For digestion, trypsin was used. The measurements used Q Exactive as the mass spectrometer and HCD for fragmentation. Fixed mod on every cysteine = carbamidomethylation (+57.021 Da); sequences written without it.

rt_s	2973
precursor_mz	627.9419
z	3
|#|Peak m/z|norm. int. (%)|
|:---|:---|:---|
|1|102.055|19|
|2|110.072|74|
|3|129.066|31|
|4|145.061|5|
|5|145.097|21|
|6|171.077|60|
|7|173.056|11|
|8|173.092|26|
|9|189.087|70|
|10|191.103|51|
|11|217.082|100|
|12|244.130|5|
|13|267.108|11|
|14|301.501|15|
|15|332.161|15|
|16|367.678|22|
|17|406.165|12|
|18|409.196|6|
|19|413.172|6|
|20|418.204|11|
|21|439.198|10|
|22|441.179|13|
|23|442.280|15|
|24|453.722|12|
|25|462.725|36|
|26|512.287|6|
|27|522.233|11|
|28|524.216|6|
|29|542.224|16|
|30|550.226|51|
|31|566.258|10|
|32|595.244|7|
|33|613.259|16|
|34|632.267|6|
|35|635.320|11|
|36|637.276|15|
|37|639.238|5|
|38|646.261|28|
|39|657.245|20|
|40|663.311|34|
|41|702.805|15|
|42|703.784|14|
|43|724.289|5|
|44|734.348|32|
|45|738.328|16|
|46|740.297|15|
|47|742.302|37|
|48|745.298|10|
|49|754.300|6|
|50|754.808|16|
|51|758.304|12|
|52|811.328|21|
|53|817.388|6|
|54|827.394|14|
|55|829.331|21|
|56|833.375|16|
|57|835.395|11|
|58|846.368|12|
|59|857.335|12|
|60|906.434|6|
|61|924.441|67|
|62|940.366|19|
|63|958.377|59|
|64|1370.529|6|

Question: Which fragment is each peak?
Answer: immonium E = 102.055, immonium H = 110.072, y2-H2O+ = 173.092, a2+ = 189.087, y2+ = 191.103, b2+ = 217.082, y3-H2O+ = 244.130, internal EH = 267.108, b8-H2O++ = 406.165, internal EHTA = 439.198, y9-H2O++ = 453.722, y9++ = 462.725, y5+ = 512.287, internal PGEEH = 550.226, b6-H2O+ = 639.238, b6+ = 657.245, internal PGEEHI = 663.311, b7-H2O+ = 740.297, b14-H2O++ = 745.298, b14++ = 754.300, b7+ = 758.304, b8-H2O+ = 811.328, y8+ = 827.394, b8+ = 829.331, y16++ = 833.375, b16++ = 846.368, y9-H2O+ = 906.434, y9+ = 924.441, b9-H2O+ = 940.366, b9+ = 958.377, b13+ = 1370.529

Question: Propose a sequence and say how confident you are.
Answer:
1) TDSSEHTAEPGEEHIATA (very high, 99%)